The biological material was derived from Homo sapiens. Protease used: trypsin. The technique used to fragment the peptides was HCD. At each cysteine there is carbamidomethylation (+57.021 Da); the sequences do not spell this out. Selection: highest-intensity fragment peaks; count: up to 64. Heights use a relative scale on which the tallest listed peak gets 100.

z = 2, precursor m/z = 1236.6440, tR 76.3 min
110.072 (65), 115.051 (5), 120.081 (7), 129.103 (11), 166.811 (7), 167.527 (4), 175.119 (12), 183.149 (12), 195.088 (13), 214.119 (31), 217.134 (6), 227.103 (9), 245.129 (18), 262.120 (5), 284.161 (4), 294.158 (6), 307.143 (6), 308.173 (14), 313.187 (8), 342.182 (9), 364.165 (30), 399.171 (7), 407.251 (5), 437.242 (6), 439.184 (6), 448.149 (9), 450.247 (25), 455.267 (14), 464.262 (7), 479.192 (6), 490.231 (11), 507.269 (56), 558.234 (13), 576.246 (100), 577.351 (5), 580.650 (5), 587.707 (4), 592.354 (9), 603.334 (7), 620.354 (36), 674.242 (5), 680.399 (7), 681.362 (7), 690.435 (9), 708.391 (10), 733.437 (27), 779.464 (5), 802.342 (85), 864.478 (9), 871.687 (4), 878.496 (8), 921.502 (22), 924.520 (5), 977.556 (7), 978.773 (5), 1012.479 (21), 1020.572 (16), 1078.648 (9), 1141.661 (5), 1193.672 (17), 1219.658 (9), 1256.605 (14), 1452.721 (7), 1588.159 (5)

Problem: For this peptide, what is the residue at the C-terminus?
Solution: Lysine, i.e. K.

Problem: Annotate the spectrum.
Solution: immonium H at 110.07; b1 at 115.05; immonium F at 120.08; y1-H2O at 129.10; internal HG at 195.09; b2 at 214.12; internal PF-CO at 217.13; internal PE at 227.10; internal PF at 245.13; internal VHG at 294.16; y2 at 307.14; internal HGI at 308.17; b3 at 313.19; internal PFP at 342.18; y3 at 364.17; internal PIPE at 437.24; internal PEPD at 439.18; b4 at 450.25; internal PFPI at 455.27; y4 at 479.19; b5 at 507.27; y5-H2O at 558.23; y5 at 576.25; a6 at 592.35; b6 at 620.35; internal PFPIPE at 681.36; b7 at 733.44; y7 at 802.34; b8 at 864.48; b9 at 921.50; y9 at 1012.48; b10 at 1020.57; y11 at 1256.61; y13 at 1452.72

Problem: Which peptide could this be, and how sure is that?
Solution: [+43.0058]-AVVHGILMGVPVPFPIPEPDGCK
ID confidence: 99%
Runners-up: nothing close

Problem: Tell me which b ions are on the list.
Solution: b1, b2, b3, b4, b5, b6, b7, b8, b9 and b10.